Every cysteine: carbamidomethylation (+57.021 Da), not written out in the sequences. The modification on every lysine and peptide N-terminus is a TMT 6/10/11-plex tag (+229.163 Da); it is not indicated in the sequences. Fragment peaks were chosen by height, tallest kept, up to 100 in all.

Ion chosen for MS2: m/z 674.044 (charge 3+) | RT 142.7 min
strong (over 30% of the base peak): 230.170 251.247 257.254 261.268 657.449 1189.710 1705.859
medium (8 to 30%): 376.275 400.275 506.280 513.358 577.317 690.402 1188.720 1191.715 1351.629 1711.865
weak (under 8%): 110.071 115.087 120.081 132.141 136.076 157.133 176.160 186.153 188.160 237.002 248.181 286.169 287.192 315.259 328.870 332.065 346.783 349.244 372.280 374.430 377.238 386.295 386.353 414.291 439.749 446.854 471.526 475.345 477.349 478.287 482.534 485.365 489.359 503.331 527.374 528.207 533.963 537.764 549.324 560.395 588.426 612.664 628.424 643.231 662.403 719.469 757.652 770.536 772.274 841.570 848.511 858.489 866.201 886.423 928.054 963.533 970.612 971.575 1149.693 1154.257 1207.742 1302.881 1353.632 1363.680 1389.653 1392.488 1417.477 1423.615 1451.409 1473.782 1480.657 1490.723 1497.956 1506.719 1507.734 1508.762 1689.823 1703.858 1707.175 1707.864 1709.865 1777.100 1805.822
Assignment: GLIPCMRDEMLVK
Probability: 0.90
Other candidates: none
Theoretical neutral mass: 2019.1085 Da
Intensity explained: 18%
Backbone bonds with an ion: 9 of 12
Residues whose order the peaks leave open: P4-R7
Explained peaks: 230.170 = whole tag, 287.192 = b1, 372.280 = a2, 376.275 = y1, 400.275 = b2, 475.345 = y2, 485.365 = a3, 513.358 = b3, 588.426 = y3, 719.469 = y4, 848.511 = y5, 963.533 = y6, 1490.723 = y10-NH3

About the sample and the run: The sample was sourced from Mytilus galloprovincialis. Sample conditions: run type: fraction series; material: gills; mixed conditions: control, solvent control (acetone) and TDCPP 10 µg/L at 7 and 28 days; extract: high pH reversed-phase peptide fraction; fraction: fraction 7. Proteins were digested with trypsin. The peptides were measured on LTQ Orbitrap Elite.